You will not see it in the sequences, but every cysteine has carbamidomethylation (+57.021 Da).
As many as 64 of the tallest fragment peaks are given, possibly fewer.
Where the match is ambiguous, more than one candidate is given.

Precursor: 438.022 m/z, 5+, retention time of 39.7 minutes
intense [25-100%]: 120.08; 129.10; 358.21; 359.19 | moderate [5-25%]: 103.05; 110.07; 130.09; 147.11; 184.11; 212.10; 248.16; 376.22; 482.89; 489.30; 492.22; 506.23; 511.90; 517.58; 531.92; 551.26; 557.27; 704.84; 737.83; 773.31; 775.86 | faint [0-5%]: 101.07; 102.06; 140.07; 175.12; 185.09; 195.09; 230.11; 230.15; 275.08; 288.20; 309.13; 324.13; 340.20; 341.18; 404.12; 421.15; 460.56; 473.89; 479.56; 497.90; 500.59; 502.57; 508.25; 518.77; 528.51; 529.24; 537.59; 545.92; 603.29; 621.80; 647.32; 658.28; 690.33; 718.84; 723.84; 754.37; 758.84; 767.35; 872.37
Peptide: NGHEIKVDEERENFLQTK (high)
Formula: C93H148N28O33; Monoisotopic mass: 2185.0764 Da; Protein match: Large ribosomal subunit protein uL1m (MRPL1, Q9BYD6); Residues: 239-256; Taxon: Homo sapiens
Ions assigned: y(1) 147.11, y(2) 248.16, y(3) 376.22, y(4) 489.30, y(10)++ 647.32, y(11)++ 704.84, y(12)++ 754.37, b(3) 309.13, b(5) 551.26, b(12)++ 718.84, b(12)+++ 479.56, b(13)++ 775.86, b(13)+++ 517.58, y(1)-H2O 129.10, y(1)-NH3 130.09, y(2)-H2O 230.15, y(3)-H2O 358.21, y(3)-NH3 359.19, b(4)-NH3 421.15, b(13)-NH3++ 767.35, internal GH 195.09, internal QT-H2O 212.10, internal QT 230.11, internal GHE 324.13, internal EREN 529.24, immonium Q 101.07, immonium E 102.06, immonium H 110.07, immonium F 120.08

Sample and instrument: Sample source (organism): Homo sapiens. The sample: material: bladder tissue; method: LC-MS/MS, Q Exactive HF. The sample was digested using trypsin. Dissociation method: HCD.